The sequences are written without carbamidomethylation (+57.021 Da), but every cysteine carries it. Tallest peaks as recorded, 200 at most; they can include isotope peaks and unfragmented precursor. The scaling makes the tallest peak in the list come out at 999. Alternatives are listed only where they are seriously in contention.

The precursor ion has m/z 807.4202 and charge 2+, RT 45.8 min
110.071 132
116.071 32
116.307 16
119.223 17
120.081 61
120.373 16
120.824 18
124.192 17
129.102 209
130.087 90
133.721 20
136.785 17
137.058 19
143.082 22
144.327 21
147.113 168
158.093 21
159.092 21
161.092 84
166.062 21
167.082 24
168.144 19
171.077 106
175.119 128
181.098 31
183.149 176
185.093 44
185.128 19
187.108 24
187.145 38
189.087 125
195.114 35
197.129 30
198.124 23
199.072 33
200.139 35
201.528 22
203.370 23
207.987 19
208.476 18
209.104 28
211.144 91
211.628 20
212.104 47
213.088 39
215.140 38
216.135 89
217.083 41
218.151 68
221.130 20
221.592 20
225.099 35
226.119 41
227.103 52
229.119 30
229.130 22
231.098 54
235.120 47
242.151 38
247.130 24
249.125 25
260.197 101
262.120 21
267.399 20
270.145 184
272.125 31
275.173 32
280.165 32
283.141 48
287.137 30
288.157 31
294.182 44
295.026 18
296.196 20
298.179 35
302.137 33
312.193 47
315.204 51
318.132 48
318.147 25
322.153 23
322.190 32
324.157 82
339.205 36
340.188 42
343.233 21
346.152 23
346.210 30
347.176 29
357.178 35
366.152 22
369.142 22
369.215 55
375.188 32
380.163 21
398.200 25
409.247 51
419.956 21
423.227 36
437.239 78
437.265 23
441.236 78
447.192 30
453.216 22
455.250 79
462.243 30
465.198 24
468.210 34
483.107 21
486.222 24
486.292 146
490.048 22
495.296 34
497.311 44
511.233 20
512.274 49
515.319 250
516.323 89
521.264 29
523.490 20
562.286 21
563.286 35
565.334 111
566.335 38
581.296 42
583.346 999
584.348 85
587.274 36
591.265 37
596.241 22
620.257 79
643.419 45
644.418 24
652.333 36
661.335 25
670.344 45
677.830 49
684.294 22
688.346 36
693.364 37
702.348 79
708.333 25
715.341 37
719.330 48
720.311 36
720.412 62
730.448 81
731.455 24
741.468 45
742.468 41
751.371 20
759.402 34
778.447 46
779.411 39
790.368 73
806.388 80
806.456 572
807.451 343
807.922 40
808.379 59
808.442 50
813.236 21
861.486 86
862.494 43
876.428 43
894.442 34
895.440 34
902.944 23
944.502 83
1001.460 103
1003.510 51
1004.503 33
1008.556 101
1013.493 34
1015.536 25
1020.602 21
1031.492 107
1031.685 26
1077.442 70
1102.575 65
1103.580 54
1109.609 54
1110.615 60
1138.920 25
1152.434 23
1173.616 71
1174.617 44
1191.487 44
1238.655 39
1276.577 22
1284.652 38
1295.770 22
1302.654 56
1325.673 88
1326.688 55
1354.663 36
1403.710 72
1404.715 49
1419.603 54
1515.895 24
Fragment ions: 147.113 (y1 +K), 260.197 (y2 +I), 486.292 (y4 +PE), 583.346 (y5 +P), 720.412 (y6 +H), 944.502 (y8 +HS), 1015.536 (y9 +A), 1102.575 (y10 +S), 1173.616 (y11 +A), 1302.654 (y12 +E), 1403.710 (y13 +T), 702.348 (y13++), 211.144 (b2 +PL), 312.193 (b3 +T), 441.236 (b4 +E), 512.274 (b5 +A), 670.344 (b7 +SA), 894.442 (b9 +HS), 1031.492 (b10 +H), 1354.663 (b13 +PPE), 677.830 (b13++), 129.102 (y1-H2O), 130.087 (y1-NH3), 565.334 (y5-H2O), 1284.652 (y12-H2O), 294.182 (b3-H2O), 423.227 (b4-H2O), 581.296 (b6-H2O), 652.333 (b7-H2O), 876.428 (b9-H2O), 1013.493 (b10-H2O), 183.149 (a2), 187.145 (int. LT-CO), 195.114 (int. PP), 197.129 (int. LT-H2O), 209.104 (int. AH), 213.088 (int. TE-H2O), 215.140 (int. LT), 225.099 (int. HS), 227.103 (int. PE), 231.098 (int. TE), 235.120 (int. HP), 302.137 (int. TEA), 322.153 (int. SHP), 324.157 (int. PPE), 340.188 (int. PEI), 437.239 (int. PPEI), 110.071 (imm H), 566.335 (y5-H2O isotope), 584.348 (y5 isotope), 895.440 (b9 isotope), 1103.580 (y10 isotope), 1174.617 (y11 isotope), 1404.715 (y13 isotope)
Top candidate: PLTEASAHSHPPEIK (99%)
Mods: none
Formula: C71H112N20O23
Cleavages seen: 11 of 14
Protein's organism: Homo sapiens
Neutral mass: 1612.826 Da

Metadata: This sample is of Homo sapiens origin. Conditions of this sample: clinical group: histologically normal; time: adult; material: frontal cortex; extract: basic reversed-phase peptide fractionation; method: basic reversed-phase fractionation, LTQ Orbitrap Elite; fraction: 09. Which fragmentation method? HCD.